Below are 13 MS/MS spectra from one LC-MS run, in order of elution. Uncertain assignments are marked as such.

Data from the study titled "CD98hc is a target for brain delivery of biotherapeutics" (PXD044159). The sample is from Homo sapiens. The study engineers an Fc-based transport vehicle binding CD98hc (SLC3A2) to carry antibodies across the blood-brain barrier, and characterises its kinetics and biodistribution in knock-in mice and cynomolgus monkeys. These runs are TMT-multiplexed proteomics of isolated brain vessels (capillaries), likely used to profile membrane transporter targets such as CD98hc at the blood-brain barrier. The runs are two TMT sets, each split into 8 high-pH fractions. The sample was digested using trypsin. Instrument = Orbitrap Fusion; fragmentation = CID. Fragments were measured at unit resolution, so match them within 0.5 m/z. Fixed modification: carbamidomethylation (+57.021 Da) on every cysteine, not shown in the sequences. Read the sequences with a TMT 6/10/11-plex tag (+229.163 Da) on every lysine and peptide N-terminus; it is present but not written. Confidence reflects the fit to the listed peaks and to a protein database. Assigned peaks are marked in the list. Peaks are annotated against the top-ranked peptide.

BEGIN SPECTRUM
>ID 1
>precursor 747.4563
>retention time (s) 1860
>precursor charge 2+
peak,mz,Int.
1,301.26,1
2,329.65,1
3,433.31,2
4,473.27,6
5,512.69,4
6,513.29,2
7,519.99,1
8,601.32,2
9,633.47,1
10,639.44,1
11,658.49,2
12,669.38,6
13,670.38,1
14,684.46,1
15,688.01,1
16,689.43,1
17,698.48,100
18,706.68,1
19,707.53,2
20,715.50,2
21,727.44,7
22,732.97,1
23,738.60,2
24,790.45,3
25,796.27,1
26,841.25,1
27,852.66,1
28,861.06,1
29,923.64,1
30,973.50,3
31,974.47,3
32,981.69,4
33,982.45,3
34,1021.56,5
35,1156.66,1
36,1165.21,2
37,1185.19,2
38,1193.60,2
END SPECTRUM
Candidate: no reliable match

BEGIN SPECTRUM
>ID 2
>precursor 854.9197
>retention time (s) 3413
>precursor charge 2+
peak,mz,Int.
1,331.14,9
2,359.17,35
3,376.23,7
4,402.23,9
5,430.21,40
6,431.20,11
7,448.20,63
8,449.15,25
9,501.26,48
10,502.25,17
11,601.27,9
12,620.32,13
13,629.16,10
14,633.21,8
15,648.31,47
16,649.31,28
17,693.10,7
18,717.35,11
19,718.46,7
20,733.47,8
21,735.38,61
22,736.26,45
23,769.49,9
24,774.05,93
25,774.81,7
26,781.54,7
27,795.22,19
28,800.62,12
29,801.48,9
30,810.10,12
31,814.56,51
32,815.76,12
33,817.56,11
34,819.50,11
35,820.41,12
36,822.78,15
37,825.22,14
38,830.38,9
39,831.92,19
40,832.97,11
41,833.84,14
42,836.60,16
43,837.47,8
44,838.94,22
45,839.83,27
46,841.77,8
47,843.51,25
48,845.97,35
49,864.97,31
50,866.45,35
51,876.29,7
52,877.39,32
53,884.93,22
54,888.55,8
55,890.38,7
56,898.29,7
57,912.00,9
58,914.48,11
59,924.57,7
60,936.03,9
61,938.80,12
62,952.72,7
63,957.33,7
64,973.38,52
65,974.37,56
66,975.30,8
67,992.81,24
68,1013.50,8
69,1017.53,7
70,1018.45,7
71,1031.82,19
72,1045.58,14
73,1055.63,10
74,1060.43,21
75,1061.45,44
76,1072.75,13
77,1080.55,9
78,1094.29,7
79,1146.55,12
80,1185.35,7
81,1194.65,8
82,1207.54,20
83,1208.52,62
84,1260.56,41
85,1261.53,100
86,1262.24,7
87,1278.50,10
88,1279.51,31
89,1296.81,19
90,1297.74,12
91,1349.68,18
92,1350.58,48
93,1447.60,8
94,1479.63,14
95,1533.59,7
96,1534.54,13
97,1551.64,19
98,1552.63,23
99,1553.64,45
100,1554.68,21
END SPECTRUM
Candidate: unidentified

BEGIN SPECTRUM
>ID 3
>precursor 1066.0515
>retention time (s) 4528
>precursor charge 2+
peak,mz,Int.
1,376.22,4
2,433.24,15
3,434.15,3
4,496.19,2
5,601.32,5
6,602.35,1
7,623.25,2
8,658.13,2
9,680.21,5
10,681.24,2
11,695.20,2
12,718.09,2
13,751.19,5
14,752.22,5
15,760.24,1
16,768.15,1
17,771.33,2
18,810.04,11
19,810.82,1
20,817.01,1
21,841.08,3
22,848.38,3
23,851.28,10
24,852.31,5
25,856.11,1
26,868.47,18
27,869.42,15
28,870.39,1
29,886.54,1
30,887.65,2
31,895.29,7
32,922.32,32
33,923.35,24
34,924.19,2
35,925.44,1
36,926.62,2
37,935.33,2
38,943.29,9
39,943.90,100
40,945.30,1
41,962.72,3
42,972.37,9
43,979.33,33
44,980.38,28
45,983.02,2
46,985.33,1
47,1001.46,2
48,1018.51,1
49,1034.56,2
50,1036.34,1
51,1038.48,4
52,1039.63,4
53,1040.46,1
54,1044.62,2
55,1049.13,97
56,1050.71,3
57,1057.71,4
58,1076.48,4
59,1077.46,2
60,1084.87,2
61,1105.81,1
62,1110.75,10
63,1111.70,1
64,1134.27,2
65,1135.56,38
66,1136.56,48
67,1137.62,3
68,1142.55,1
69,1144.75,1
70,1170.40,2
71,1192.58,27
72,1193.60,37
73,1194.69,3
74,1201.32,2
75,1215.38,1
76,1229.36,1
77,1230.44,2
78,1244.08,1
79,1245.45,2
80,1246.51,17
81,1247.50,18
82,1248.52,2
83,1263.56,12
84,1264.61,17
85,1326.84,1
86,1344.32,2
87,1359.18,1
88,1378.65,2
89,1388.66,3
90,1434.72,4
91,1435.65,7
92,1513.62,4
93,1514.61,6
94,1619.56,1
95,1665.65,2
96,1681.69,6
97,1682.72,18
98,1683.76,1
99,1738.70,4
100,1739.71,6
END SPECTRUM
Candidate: unknown

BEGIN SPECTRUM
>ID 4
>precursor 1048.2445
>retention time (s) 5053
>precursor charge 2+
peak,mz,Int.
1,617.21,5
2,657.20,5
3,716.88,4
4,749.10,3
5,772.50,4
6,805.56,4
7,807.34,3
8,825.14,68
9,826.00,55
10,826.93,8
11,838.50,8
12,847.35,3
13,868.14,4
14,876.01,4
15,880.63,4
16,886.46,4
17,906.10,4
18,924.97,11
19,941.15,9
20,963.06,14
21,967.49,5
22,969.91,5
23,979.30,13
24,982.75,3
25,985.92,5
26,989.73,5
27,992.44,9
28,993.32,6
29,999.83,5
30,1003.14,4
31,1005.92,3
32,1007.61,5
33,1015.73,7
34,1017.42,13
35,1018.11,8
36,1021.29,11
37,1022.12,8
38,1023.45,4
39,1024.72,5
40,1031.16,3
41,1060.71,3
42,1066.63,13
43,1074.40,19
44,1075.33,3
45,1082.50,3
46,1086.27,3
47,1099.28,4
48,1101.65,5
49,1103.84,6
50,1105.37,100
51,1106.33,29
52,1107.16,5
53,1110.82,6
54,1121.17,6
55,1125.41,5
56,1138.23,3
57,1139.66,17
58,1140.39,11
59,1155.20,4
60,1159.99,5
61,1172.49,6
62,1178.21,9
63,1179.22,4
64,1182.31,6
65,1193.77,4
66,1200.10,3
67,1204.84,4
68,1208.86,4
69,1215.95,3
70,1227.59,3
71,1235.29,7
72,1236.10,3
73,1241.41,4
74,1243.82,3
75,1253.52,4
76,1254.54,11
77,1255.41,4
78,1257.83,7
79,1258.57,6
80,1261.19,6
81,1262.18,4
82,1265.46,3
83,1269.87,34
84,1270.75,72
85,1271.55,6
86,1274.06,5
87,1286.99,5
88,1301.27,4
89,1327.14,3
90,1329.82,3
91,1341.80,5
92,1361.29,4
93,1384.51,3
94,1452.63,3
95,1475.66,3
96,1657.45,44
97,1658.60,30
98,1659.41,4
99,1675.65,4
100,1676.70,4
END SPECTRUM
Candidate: unknown

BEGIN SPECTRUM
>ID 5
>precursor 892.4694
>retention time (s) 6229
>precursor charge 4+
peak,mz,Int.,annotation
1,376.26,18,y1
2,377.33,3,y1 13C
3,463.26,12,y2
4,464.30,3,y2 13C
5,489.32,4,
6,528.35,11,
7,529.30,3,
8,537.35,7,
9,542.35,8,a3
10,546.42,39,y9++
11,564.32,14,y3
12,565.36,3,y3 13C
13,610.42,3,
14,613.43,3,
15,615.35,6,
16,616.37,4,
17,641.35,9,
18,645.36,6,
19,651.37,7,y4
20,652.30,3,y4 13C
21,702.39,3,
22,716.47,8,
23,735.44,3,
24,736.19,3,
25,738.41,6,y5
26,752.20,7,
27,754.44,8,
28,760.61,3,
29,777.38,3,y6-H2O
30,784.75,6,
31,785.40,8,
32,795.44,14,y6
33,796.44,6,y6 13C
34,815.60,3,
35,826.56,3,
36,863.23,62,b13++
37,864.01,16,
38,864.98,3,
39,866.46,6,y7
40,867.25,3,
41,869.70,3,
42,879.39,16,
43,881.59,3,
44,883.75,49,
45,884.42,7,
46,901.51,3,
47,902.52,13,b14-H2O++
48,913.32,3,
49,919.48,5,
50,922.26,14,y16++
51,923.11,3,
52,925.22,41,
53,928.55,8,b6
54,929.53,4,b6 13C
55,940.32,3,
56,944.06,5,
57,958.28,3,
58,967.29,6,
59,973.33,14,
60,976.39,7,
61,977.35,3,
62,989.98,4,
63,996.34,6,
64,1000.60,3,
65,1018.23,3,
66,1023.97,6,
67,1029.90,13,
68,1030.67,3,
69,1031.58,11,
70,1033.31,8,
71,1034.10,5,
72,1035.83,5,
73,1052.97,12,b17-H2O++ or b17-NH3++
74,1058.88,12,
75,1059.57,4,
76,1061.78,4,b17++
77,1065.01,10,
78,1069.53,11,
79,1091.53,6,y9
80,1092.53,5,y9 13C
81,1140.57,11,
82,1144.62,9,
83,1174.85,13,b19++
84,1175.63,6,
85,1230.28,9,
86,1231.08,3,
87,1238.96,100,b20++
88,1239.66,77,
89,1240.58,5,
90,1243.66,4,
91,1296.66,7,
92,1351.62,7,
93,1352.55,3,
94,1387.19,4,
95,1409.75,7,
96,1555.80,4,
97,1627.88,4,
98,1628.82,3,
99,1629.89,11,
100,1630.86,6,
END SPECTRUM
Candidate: IQVMVQPSEDIVRPENGPEQPQAGSSTSK
Chance of being right: 99%
Cleavages seen: 12 of 28
From protein: Sodium- and chloride-dependent GABA transporter 1 (SLC6A1, P30531)

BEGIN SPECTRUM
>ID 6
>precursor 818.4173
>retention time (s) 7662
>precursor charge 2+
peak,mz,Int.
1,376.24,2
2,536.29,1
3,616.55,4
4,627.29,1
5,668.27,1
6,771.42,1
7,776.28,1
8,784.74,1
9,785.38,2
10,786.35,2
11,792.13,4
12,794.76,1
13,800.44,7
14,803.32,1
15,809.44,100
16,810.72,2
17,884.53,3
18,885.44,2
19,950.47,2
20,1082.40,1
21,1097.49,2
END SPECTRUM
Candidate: unidentified

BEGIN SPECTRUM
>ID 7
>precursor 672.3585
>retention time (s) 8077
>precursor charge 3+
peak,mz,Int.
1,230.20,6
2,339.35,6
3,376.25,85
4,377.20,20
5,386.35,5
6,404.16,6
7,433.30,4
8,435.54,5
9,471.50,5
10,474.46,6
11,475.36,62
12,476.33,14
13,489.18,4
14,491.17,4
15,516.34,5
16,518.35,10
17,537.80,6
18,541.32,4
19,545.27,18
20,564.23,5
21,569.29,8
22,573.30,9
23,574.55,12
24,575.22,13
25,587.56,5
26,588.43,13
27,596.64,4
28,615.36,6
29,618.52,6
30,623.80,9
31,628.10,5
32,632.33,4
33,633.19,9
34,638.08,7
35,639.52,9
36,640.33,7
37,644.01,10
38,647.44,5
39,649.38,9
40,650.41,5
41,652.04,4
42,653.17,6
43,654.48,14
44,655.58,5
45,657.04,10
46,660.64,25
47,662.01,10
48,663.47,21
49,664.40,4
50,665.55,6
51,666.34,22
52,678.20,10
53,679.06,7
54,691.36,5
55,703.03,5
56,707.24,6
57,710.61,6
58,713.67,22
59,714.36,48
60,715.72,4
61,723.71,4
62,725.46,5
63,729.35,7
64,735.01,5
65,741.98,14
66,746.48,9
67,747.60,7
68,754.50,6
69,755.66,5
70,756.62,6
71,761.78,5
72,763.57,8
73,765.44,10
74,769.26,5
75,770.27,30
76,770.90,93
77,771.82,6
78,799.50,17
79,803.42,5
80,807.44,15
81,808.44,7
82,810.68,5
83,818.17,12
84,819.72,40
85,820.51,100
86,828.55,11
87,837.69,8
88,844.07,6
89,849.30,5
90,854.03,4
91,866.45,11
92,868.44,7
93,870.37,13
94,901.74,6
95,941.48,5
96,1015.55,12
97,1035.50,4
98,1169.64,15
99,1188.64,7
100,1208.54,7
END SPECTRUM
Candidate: no peptide assigned

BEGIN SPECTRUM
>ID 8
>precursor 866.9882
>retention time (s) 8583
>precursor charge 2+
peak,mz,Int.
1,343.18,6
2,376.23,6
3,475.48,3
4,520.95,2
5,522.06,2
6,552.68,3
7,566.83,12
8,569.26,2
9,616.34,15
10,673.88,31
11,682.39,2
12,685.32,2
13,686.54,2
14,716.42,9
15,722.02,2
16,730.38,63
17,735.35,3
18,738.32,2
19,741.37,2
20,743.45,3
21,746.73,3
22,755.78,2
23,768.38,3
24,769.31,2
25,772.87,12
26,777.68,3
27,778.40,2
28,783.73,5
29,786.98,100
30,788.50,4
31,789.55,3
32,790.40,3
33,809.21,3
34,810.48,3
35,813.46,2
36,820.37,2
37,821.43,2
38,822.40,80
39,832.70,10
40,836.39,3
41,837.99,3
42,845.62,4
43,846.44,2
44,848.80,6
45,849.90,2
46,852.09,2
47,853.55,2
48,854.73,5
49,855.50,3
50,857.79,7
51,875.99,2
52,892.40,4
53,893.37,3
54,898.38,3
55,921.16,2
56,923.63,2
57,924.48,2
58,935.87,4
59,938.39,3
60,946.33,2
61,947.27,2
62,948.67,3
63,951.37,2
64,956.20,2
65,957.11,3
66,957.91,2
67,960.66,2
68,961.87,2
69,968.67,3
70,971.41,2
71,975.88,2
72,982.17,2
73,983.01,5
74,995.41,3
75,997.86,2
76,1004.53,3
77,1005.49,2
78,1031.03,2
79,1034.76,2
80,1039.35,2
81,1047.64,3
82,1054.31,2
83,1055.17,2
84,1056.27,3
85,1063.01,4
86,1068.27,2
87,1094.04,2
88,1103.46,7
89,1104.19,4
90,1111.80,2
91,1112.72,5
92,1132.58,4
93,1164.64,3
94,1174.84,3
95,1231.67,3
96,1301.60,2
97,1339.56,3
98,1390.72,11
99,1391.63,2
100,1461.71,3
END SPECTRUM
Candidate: none found

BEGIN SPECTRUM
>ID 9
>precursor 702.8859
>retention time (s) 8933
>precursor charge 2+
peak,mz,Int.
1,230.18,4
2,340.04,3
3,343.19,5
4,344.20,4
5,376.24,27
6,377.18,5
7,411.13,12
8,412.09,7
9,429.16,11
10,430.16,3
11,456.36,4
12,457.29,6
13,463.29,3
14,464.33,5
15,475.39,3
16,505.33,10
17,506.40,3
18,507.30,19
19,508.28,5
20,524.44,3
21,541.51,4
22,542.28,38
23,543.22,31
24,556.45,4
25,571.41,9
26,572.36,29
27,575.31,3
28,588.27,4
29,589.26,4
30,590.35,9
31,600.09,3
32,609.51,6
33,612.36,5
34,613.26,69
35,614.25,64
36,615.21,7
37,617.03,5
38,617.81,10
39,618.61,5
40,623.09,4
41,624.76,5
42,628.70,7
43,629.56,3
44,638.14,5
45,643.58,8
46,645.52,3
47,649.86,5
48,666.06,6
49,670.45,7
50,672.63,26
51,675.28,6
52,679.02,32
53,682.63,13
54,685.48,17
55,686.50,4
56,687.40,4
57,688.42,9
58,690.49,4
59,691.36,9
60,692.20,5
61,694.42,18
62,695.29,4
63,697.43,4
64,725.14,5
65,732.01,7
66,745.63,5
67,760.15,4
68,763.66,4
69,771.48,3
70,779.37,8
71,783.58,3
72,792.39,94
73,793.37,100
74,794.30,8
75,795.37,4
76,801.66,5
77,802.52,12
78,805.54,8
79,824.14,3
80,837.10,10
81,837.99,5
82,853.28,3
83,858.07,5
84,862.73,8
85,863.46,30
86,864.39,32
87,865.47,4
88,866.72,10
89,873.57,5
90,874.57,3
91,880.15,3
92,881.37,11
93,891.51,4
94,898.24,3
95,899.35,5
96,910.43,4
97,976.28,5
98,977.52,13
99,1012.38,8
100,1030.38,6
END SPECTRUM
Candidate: no confident match

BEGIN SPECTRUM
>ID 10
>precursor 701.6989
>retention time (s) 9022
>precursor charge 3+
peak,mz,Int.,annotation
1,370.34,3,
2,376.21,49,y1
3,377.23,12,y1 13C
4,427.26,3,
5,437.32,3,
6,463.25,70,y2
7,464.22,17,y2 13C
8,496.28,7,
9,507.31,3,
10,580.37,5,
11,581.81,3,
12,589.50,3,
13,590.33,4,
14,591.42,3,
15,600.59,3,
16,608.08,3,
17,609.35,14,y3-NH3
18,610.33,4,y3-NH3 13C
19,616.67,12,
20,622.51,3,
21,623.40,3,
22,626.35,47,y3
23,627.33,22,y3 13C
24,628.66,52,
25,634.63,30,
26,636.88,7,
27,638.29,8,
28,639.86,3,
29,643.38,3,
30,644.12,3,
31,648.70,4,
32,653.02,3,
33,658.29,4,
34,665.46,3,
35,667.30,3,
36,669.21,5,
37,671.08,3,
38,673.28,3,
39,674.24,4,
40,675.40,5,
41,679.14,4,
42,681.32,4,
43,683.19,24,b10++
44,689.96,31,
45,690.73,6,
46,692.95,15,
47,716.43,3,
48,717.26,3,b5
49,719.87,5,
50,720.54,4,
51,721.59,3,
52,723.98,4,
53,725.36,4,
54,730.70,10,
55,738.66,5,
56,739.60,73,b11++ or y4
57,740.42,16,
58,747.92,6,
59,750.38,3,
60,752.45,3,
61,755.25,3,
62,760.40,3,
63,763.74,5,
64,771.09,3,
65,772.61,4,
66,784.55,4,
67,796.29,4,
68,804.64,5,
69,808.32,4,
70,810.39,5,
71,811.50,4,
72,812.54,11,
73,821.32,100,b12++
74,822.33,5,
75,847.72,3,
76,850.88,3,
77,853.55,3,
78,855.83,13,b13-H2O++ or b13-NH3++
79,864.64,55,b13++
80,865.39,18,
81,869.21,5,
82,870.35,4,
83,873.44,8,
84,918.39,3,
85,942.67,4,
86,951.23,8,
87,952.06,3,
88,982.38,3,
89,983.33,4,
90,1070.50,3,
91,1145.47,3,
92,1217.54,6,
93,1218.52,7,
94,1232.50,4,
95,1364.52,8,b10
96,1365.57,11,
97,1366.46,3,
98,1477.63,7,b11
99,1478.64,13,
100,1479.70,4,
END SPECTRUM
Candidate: GEEATWTCTVLYSK
Chance of being right: 75%

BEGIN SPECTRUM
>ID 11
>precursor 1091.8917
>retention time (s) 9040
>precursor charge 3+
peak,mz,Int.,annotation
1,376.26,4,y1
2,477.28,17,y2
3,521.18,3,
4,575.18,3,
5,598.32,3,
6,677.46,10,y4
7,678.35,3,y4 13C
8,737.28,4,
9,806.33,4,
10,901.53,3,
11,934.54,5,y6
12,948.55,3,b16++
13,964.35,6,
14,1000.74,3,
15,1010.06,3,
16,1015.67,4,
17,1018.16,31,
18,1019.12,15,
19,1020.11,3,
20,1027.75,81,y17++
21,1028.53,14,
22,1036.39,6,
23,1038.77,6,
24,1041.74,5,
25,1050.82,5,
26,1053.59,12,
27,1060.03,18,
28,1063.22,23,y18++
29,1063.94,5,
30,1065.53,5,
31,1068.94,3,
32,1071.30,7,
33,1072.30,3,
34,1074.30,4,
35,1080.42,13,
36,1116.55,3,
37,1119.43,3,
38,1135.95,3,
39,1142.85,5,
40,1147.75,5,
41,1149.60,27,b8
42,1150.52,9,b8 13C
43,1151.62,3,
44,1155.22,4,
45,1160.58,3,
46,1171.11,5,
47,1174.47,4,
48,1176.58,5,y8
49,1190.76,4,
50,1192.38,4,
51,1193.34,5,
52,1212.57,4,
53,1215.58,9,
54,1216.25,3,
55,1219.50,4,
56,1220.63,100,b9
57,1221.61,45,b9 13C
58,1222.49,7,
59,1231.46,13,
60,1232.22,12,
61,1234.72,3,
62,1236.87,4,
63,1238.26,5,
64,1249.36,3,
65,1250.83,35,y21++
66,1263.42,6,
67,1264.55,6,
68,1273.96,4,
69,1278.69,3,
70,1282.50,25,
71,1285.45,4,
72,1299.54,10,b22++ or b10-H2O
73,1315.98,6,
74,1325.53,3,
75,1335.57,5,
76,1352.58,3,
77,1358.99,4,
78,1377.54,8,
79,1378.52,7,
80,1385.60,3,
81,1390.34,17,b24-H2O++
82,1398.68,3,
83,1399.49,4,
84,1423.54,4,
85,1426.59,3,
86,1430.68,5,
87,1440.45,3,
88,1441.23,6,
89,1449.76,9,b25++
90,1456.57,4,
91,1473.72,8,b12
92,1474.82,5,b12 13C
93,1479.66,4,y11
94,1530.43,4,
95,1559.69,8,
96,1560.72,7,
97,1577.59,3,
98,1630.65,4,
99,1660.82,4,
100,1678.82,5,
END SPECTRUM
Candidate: LSENTDFLAPGVSSFTDSNQQESITK
Chance of being right: 99%
Cleavages seen: 11 of 25
From protein: SPARC-like protein 1 (SPARCL1, Q14515)

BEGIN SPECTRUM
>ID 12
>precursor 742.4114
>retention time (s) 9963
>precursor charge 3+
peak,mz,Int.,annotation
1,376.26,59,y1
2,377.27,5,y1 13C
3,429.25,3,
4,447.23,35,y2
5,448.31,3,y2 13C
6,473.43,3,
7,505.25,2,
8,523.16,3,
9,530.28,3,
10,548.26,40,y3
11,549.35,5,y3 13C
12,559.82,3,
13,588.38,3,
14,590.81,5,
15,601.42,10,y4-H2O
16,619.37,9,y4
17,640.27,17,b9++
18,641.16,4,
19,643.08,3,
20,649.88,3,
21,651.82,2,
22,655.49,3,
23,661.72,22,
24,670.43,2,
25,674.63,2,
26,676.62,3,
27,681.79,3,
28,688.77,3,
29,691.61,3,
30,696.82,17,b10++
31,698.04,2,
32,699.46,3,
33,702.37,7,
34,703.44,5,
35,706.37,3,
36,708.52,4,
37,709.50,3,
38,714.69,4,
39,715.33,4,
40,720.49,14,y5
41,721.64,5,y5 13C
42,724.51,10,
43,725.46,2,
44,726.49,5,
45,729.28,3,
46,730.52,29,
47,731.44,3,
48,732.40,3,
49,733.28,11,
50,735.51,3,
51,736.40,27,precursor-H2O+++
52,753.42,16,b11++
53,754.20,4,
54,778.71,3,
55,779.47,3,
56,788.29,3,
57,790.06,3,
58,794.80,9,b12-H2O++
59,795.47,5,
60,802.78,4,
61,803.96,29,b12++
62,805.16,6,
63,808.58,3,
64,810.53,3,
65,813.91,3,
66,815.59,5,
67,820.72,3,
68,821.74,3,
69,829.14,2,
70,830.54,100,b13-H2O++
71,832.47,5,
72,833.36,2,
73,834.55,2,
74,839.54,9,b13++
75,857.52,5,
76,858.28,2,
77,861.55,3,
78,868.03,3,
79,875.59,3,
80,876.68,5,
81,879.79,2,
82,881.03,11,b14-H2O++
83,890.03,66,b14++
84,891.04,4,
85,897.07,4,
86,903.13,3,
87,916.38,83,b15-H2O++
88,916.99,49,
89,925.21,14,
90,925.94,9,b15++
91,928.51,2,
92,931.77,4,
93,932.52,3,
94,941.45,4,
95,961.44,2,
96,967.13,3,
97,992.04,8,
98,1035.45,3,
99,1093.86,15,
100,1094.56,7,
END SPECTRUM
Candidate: DAM(ox)ELPDYVLLTATAK
Chance of being right: 99%
Cleavages seen: 7 of 15
From protein: Liprin-beta-1 (PPFIBP1, Q86W92)

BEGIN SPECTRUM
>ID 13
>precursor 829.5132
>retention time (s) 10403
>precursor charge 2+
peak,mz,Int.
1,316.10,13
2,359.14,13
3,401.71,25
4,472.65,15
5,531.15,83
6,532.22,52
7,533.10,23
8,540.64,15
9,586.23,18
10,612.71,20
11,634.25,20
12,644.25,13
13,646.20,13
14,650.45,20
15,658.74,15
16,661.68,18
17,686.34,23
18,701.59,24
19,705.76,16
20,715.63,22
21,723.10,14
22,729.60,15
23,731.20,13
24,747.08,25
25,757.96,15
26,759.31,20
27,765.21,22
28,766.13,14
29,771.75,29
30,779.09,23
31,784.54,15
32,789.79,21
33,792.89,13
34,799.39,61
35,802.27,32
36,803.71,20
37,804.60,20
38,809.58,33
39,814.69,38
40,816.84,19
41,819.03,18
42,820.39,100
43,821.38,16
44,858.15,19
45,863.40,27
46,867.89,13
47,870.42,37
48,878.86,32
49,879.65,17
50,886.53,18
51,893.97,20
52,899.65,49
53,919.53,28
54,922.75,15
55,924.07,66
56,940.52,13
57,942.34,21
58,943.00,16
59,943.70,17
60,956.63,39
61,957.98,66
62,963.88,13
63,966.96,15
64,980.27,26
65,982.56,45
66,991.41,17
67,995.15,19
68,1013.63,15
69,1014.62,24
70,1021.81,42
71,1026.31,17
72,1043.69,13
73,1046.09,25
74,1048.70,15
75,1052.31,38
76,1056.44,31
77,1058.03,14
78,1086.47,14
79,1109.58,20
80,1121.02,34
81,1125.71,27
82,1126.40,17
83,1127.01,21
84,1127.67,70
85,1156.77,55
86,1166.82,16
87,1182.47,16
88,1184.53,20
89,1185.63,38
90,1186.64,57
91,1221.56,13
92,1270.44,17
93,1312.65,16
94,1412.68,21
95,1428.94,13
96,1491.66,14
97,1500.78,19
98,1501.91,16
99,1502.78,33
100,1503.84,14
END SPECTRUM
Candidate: unassigned